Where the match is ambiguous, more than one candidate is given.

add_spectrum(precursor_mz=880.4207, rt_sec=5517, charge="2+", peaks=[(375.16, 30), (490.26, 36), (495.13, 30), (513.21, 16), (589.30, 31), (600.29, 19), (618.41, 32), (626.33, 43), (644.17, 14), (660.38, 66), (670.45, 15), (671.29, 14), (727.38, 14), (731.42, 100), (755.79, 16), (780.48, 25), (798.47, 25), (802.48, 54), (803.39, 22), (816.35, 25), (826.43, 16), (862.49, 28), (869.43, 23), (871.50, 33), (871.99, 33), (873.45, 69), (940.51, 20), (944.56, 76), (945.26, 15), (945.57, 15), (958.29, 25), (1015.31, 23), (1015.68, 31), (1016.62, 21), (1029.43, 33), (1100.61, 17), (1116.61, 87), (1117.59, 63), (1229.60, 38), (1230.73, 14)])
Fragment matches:
- y3, 375.16
- y4, 490.26
- y5, 589.30
- y6, 660.38
- y7, 731.42
- y8, 802.48
- y9, 873.45
- y10, 944.56
- y11, 1015.68
- y12, 1116.61
- y13, 1229.60
- b7, 644.17
- b9, 816.35
- b11, 958.29
- b12, 1029.43
- b13, 1100.61
- b6-H2O, 513.21
- b7-H2O, 626.33
- b8-H2O, 727.38
- b9-H2O, 798.47
- b10-H2O, 869.43
- b11-H2O, 940.51
- precursor-H2O(2+), 871.50
- y8 M+1, 803.39
- y11 M+1, 1016.62
- y12 M+1, 1117.59
- y13 M+1, 1230.73
Proposed sequence: EGEGSAITAAAAAAVDEAR (99%)
Precursor error: -6.6 ppm
Share of listed intensity explained: 79%
Bonds covered: 11 of 18
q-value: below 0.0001
Species: Prymnesium parvum
Order not fixed by the main ion series: E1-A6, E17-R19

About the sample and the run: The sample was taken from Prymnesium parvum. Sample details: strain: 12B1; material: lyophilized cell pellet; extract: tryptic peptides (urea/SDS lysate). The peptides result from digestion with trypsin. The mass spectrometer used was Orbitrap Fusion, with CID as the fragmentation method. Expect fragment mass errors of up to 0.5 m/z.